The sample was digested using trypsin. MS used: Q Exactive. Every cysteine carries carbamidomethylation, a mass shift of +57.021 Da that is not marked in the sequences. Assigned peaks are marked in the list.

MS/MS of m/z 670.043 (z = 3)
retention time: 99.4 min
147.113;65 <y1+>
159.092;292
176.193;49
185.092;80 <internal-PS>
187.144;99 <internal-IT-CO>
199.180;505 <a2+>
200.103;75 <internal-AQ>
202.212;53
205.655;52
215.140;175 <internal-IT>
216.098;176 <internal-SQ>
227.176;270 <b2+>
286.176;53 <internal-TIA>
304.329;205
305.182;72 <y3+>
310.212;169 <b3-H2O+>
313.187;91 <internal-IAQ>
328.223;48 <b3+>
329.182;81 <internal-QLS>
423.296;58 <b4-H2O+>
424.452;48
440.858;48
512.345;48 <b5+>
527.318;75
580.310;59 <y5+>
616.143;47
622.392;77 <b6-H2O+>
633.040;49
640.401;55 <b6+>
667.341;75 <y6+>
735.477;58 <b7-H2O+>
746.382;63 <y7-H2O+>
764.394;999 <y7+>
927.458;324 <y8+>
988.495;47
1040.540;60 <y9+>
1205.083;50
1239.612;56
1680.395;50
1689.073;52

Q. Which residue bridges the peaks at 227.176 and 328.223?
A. The two peaks differ by 101.047; this matches threonine (T), residue mass 101.048.

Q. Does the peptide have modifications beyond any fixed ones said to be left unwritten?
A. No, none.

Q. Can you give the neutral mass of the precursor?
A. Take the m/z, subtract 1.00728, multiply what remains by 3, and you get 2007.107 Da.

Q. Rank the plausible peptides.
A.
* LITIAQLSQLYPSFQSAK, probability 99%